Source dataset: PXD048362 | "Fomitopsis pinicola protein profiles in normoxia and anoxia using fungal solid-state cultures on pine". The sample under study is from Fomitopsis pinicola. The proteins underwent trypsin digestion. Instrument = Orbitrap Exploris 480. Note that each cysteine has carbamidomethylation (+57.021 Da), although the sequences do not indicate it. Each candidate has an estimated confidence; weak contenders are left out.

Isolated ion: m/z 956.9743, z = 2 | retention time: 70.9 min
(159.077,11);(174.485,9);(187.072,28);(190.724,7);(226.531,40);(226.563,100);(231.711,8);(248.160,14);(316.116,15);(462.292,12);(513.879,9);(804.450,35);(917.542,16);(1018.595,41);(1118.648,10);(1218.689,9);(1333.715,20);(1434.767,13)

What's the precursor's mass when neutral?
The expression (m/z − 1.00728) × 2 evaluates to 1911.934 Da.

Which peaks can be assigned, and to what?
159.08 -> a(2)+ | 187.07 -> b(2)+ | 248.16 -> y(2)+ | 316.12 -> b(3)+ | 462.29 -> y(4)+ | 804.45 -> y(8)+ | 917.54 -> y(9)+ | 1018.60 -> y(10)+ | 1218.69 -> y(12)+ | 1333.72 -> y(13)+ | 1434.77 -> y(14)+

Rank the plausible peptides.
GEEYTDTVTLGDGLTITK
Probability: 99%

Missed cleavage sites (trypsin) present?
No missed sites.

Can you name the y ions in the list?
y2, y4, y8, y9, y10, y12, y13 and y14.